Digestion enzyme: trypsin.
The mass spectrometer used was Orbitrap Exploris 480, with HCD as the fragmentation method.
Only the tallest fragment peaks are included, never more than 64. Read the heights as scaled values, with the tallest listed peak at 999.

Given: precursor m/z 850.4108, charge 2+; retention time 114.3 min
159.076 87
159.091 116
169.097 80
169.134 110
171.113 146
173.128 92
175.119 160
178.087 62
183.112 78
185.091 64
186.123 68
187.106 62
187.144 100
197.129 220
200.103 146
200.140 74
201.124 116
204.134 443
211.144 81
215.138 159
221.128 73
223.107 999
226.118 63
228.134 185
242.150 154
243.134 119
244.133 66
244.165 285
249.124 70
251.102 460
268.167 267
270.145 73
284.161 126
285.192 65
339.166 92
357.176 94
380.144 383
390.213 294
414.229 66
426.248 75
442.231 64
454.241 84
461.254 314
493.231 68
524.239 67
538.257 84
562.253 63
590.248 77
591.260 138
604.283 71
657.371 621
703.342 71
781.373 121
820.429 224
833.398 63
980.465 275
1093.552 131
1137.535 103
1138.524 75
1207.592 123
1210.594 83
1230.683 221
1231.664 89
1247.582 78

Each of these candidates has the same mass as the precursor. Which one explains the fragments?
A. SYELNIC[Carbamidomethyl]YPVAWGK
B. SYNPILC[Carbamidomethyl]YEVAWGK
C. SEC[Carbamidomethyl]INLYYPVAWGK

Answer: A, SYELNIC[Carbamidomethyl]YPVAWGK.

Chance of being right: 99%
Peaks accounted for:
159.091 → Imm-W
169.134 → internal-PV-CO
171.113 → internal-VA
186.123 → y_2-H2O
187.106 → y_2-NH3
197.129 → internal-PV
200.140 → internal-LN-CO
204.134 → y_2
215.138 → internal-EL-CO
223.107 → a_2
228.134 → internal-LN
243.134 → internal-EL
251.102 → b_2
268.167 → internal-PVA
339.166 → internal-ELN-H2O
357.176 → internal-ELN
380.144 → b_3
390.213 → y_3
454.241 → internal-PVAW
461.254 → y_4
493.231 → b_4
590.248 → b_5-NH3
657.371 → y_6
820.429 → y_7
980.465 → y_8
1093.552 → y_9
1207.592 → y_10